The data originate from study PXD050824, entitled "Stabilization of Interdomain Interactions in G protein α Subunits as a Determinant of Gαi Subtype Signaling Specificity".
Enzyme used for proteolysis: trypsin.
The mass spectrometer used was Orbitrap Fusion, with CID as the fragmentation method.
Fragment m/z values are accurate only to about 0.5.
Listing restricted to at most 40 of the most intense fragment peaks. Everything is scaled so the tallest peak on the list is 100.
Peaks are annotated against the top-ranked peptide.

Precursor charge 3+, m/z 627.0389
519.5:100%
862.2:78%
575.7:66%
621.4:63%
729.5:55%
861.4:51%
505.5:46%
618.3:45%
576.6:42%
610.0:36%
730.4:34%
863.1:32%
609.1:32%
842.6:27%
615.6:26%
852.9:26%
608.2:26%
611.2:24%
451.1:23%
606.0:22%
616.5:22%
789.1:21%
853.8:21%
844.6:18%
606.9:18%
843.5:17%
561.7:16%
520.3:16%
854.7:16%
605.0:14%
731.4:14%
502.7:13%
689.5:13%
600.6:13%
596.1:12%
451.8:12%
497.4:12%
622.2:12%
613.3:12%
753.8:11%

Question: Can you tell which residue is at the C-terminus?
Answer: Arginine (R)

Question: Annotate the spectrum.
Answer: 729.5 y6, 842.6 y7, 451.1 b4++, 519.5 b5++, 575.7 b6++, 689.5 b8++, 753.8 b9++, 789.1 b10++, 613.3 y5-NH3, 621.4 prec-H2O+++, 730.4 y6 M+1, 843.5 y7 M+1

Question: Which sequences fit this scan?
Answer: [TMT6plex]-K[TMT6plex]QANHIVQQAQR, 99%